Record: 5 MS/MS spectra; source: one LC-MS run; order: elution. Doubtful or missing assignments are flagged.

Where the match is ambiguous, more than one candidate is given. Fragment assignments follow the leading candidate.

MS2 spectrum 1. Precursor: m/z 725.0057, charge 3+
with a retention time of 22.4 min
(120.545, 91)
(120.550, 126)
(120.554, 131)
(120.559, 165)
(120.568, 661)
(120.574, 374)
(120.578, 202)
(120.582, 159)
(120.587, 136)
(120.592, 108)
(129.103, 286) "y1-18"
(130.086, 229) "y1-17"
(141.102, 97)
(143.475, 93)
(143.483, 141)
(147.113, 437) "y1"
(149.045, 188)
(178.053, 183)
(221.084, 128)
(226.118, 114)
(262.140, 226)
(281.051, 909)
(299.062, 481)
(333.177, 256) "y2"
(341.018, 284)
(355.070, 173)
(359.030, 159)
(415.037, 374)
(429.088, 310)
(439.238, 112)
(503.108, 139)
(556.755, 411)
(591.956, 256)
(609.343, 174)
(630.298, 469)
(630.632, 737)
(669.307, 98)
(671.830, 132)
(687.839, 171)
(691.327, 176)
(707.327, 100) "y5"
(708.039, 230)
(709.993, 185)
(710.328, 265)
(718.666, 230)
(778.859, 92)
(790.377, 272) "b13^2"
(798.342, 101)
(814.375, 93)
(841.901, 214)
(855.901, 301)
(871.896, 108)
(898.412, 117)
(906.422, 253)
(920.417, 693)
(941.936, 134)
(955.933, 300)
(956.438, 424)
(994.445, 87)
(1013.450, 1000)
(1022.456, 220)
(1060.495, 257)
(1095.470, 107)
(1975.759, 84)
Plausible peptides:
- KYNFPENNTWATLM(+15.99)NE(+57.02)K	very low, 35%

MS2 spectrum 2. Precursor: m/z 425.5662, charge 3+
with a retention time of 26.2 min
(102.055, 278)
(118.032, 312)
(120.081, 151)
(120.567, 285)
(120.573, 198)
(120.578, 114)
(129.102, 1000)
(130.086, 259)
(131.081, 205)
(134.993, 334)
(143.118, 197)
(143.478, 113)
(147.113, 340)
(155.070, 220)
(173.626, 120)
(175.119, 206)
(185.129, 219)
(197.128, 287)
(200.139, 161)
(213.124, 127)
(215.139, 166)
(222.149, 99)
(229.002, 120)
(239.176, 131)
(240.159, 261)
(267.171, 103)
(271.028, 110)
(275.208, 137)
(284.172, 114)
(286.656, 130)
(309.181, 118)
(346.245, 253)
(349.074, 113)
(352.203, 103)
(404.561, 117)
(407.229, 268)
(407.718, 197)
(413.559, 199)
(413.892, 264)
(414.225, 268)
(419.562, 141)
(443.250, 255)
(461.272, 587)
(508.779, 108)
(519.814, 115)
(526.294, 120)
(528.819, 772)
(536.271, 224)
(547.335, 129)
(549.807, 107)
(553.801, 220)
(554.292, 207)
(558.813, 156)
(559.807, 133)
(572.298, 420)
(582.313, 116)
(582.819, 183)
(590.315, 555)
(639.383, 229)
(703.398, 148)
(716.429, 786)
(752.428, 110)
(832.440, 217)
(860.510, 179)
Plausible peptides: not identified

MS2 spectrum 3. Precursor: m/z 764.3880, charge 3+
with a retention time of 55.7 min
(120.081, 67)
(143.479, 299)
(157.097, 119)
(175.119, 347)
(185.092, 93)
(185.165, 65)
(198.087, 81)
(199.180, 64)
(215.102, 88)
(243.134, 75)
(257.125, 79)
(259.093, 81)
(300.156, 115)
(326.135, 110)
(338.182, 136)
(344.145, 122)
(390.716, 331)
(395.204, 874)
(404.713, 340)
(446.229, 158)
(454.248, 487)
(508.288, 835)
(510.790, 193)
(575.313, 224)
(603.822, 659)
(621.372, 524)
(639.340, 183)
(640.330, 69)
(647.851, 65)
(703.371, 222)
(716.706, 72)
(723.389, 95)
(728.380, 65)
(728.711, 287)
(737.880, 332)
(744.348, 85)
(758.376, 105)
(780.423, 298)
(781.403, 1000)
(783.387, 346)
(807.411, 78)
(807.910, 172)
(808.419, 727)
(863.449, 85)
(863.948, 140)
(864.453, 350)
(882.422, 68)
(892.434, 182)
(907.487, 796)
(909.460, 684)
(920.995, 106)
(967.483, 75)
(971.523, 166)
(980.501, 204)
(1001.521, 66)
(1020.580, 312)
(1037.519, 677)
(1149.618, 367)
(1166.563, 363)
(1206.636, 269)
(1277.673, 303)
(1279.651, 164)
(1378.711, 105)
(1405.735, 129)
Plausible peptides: not identified

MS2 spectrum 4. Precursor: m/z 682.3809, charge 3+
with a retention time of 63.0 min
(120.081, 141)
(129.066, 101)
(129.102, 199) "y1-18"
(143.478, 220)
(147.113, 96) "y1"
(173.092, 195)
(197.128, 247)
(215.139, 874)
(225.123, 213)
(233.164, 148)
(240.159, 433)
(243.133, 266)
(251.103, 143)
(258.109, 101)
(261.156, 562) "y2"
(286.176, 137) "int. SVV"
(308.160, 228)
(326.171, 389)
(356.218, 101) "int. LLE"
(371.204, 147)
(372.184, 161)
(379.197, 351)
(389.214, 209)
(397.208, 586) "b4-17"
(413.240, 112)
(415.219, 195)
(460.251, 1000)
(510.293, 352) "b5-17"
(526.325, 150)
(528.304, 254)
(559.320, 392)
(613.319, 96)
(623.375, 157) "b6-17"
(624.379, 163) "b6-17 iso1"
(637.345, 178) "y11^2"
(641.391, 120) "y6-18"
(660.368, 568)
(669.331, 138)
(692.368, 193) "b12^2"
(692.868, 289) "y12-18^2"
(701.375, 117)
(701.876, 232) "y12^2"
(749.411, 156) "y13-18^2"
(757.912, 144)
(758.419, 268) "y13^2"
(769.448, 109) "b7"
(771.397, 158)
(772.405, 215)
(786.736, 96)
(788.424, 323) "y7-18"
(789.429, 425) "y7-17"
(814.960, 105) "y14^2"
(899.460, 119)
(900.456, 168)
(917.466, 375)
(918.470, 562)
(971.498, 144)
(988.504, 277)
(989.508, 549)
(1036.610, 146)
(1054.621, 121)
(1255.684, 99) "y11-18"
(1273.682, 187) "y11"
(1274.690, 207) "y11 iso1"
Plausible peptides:
- KTPSLLEPQEIM(+15.99)SVVLNK at M+3	low, 45%

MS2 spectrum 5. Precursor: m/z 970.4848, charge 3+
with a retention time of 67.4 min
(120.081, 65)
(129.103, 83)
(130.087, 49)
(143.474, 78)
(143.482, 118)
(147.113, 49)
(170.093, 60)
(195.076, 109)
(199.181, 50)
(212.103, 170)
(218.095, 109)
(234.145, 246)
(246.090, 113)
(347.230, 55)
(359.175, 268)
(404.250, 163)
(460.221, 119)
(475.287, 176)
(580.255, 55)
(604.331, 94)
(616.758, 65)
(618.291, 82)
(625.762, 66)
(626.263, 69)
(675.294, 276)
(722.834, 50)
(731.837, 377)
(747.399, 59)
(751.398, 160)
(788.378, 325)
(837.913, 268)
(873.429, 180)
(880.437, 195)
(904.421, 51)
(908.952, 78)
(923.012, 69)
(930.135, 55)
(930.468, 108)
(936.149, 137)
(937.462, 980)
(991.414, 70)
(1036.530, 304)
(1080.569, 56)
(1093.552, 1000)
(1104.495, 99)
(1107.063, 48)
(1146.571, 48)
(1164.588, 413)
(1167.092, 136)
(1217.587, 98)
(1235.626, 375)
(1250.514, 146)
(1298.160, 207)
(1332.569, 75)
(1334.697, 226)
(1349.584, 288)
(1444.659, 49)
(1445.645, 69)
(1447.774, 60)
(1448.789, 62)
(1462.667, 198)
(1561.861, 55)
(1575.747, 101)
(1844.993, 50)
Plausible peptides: unassigned

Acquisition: The protease here was trypsin. Data acquired on Orbitrap Ascend.